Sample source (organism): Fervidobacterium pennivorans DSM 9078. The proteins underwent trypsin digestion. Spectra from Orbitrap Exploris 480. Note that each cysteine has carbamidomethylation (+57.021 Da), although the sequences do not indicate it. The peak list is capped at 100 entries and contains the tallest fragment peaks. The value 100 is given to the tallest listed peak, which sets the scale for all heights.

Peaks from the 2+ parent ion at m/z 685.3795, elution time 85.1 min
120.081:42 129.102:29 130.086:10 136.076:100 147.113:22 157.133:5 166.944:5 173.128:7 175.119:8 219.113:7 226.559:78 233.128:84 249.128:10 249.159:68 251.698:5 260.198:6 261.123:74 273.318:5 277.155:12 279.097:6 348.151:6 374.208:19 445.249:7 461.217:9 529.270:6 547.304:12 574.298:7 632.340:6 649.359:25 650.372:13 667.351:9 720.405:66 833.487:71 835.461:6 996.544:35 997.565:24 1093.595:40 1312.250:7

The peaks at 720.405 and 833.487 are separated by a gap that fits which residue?
Gap: 113.082 | Match: leucine or isoleucine (L/I) | Residue mass: 113.084

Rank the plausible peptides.
#1 YLPYIAGFNAIK (near certain, 99%)

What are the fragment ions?
147.11 = y1; 260.20 = y2; 649.36 = y6; 720.41 = y7; 833.49 = y8; 996.54 = y9; 1093.60 = y10; 547.30 = y10(2+); 277.16 = b2; 374.21 = b3; 129.10 = y1-H2O; 130.09 = y1-NH3; 632.34 = b5-H2O; 249.16 = a2; 233.13 = int(PY-CO); 261.12 = int(PY); 120.08 = Imm-F; 136.08 = Imm-Y

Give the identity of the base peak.
That's Imm-Y at m/z 136.076, in other words the immonium ion of tyrosine.